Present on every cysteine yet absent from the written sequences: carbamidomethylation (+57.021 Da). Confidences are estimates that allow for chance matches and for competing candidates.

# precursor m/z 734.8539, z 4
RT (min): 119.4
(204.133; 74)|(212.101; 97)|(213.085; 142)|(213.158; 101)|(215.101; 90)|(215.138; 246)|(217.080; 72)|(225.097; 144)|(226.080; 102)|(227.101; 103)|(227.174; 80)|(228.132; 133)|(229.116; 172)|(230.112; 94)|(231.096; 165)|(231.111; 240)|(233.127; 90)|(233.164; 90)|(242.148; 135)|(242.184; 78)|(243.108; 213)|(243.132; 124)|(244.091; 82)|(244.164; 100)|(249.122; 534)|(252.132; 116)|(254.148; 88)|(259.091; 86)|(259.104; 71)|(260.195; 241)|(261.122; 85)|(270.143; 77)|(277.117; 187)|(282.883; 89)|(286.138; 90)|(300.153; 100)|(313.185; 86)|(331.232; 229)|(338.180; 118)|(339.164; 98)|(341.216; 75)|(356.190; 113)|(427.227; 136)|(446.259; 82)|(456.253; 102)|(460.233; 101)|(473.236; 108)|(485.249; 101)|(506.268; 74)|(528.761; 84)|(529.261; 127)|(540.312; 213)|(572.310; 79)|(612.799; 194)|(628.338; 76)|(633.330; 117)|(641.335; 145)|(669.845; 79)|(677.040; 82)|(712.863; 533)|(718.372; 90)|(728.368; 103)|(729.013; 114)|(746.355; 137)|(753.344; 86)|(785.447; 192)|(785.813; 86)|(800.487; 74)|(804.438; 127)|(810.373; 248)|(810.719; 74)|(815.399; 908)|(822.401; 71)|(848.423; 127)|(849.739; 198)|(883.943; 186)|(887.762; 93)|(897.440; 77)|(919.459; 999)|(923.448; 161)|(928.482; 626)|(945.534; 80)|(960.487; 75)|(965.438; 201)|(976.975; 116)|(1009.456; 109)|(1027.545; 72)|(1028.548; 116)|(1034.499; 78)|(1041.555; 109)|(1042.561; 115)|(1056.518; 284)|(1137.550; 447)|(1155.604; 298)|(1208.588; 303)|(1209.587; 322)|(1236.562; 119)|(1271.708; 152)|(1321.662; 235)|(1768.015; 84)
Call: EFLTQNNHWAGVDPATVHPELNGAYR
Confidence: 90%
Mods: none; Formula: C131H190N38O40; Theoretical neutral mass: 2935.4002 Da; Share of listed intensity explained: 28%; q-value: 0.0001; Source protein: C-terminal binding protein 1 (CTBP1, A0A671YDC2); Position in protein: 389-414
Peak identities: 228.13 (internal AGV) | 243.11 (internal NGA) | 249.12 (a2) | 252.13 (internal PAT-H2O) | 259.10 (b2-H2O) | 270.14 (internal PAT) | 277.12 (b2) | 338.18 (y2) | 356.19 (internal LNGA) | 460.23 (y8++) | 473.24 (b4-H2O) | 506.27 (internal PATVH) | 528.76 (y9++) | 712.86 (y13++) | 822.40 (y7) | 848.42 (y16++) | 849.74 (y23+++) | 883.94 (y17++) | 919.46 (y8) | 976.98 (y18++) | 1056.52 (y9)

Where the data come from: The sample analysed here came from Sparus aurata. Digestion enzyme: trypsin. Acquisition was done on Q Exactive.